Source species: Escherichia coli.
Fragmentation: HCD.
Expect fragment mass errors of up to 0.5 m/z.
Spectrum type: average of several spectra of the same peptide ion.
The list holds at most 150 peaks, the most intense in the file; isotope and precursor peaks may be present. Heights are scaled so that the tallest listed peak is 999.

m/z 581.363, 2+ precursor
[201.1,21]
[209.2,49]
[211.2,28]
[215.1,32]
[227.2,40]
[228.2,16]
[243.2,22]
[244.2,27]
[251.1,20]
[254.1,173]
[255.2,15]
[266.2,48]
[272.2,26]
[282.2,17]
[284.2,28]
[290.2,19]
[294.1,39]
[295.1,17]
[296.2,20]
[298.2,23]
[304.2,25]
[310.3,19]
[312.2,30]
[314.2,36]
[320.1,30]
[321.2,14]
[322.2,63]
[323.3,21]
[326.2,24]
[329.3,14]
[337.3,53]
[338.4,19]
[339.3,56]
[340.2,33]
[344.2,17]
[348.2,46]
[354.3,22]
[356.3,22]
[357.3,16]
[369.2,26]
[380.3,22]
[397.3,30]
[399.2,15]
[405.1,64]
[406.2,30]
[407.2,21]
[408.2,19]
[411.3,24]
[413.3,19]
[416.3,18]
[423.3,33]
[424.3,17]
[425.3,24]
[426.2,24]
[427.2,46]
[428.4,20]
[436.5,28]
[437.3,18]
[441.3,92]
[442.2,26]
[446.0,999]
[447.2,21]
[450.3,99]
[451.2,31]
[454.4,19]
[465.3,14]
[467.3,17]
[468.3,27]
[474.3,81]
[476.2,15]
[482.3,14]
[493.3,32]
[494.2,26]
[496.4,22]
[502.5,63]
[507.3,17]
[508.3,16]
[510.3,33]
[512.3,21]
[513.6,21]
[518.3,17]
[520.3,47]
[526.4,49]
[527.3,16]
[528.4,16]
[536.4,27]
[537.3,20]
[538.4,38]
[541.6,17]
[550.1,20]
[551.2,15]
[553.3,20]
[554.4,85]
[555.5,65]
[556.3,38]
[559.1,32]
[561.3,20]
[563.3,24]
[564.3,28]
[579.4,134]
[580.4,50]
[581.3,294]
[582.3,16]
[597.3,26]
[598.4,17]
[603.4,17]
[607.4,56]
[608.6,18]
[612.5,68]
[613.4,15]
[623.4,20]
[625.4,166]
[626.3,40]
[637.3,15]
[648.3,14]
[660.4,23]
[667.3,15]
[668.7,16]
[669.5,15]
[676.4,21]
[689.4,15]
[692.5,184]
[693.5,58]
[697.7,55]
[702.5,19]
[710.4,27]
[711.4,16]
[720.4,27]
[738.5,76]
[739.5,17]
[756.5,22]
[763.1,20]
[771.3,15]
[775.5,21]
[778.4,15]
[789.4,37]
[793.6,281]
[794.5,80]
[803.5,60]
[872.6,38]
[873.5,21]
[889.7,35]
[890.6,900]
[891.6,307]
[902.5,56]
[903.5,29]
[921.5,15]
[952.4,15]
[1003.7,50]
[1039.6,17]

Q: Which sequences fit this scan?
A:
  ASLPTIELAL[+6.0201]K [99%]

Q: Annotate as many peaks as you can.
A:
* 244.2 = a3
* 254.1 = b3-H2O
* 266.2 = y2
* 272.2 = b3
* 337.3 = y3
* 369.2 = b4
* 446.0 = y8^2
* 450.3 = y4
* 451.2 = y4 M+1
* 692.5 = y6
* 693.5 = y6 M+1
* 775.5 = y7-H2O
* 793.6 = y7
* 794.5 = y7 M+1
* 872.6 = y8-H2O
* 890.6 = y8
* 891.6 = y8 M+1
* 1003.7 = y9

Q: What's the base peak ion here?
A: m/z 446.0, ion y8^2, the last 8 residues (PTIELALK), charge 2+.

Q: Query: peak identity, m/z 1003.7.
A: For m/z 1003.7, the assignment is y9: the last 9 residues (LPTIELALK), charge 1+.

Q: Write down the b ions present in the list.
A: b3 and b4.